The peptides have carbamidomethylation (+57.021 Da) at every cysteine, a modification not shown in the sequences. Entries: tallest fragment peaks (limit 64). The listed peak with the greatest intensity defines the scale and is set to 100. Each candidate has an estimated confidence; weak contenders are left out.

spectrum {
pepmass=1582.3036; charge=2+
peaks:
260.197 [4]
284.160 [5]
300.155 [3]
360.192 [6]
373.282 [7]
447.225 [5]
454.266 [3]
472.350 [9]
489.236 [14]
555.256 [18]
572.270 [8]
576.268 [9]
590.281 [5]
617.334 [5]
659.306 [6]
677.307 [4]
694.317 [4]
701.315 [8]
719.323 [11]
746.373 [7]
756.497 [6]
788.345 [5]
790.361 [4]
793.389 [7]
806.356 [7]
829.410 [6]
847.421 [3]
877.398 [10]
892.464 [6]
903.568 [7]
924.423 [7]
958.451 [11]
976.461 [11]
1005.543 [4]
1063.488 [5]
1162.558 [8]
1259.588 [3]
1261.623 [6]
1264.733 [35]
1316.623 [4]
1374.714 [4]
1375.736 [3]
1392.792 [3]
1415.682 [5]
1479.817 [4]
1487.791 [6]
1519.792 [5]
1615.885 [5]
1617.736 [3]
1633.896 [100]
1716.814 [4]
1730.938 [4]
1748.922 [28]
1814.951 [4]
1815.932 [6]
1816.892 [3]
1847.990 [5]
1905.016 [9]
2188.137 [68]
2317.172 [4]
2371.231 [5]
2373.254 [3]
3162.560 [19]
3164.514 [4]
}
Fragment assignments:
| m/z | ion |
|---|---|
| 260.197 | y2 |
| 284.160 | internal-VSP |
| 360.192 | internal-PVY |
| 373.282 | y3 |
| 447.225 | internal-SPVY |
| 454.266 | b5 |
| 472.350 | y4 |
| 489.236 | internal-PVYE |
| 555.256 | internal-PWGVD |
| 590.281 | internal-PVYET |
| 617.334 | b6 |
| 694.317 | internal-PTYFNA |
| 719.323 | internal-PVYETE |
| 746.373 | b7 |
| 756.497 | y7 |
| 829.410 | b8-H2O |
| 847.421 | b8 |
| 903.568 | y8 |
| 958.451 | b9-H2O |
| 976.461 | b9 |
| 1259.588 | b11 |
| 1264.733 | y11 |
| 1316.623 | b12 |
| 1392.792 | y12 |
| 1415.682 | b13 |
| 1479.817 | y13 |
| 1615.885 | y15-H2O |
| 1633.896 | y15 |
| 1748.922 | y16 |
| 1847.990 | y17 |
| 1905.016 | y18 |
| 2188.137 | y20 |
| 2317.172 | y21 |
Top hit: AVSPVYETEPWGVDPGSQPTYFNAVVLIK [99%]
Mods: none; Calculated monoisotopic mass: 3162.5914 Da; Share of listed intensity explained: 70%; Bond coverage: 17 of 28; Protein match: 2-amino-4-hydroxy-6-hydroxymethyldihydropteridine diphosphokinase (folK, A0ABY3Z321); Location: 64-92; Organism: Streptomyces rimosus; Neutral mass: 3162.593 Da; Stretches of unproven order: A1-V5, P10-W11, P15-G16, P19-Y21, N23-V25, I28-K29

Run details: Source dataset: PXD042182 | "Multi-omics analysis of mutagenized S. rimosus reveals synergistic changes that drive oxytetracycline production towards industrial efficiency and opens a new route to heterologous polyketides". The sample originates from Streptomyces rimosus subsp. rimosus. Proteins were proteolysed with trypsin. Note that the instrument was Q Exactive HF. Fragment peaks have been charge-reduced to 1+ wherever their charge could be determined.